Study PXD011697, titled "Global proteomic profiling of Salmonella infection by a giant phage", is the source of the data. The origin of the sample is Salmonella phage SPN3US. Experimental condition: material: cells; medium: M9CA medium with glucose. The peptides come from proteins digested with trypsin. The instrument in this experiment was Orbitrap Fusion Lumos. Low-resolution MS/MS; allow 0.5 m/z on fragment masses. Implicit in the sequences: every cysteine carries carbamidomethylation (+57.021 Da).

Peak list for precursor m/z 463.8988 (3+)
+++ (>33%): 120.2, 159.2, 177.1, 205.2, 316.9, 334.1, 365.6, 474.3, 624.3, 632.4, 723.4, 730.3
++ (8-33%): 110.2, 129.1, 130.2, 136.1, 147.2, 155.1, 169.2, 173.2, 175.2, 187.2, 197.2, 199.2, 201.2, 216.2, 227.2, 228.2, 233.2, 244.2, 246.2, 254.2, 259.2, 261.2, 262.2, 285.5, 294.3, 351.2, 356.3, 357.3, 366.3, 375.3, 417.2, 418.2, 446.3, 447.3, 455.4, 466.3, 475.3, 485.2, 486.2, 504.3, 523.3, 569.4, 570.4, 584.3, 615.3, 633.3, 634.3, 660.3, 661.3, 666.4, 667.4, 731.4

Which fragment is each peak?
474.3 b4, 159.2 immonium W, 730.3 y6, 365.6 y6^2, 446.3 a4, 660.3 b5, 147.2 y1, 731.4 y6 iso1, 129.1 a1 or y1-H2O, 246.2 y2, 475.3 b4 iso1, 254.2 b2, 504.3 y4, 417.2 b3, 136.1 immonium Y, 661.3 b5 iso1, 375.3 y3

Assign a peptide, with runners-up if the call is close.
1. RPYGWPEEEVK - firm

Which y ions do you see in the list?
y1, y2, y3, y4 and y6.

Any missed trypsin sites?
It has none.

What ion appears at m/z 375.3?
mz=375.3; ion=y3; description=the last 3 residues (EVK), charge 1+

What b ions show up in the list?
b2, b3, b4 and b5.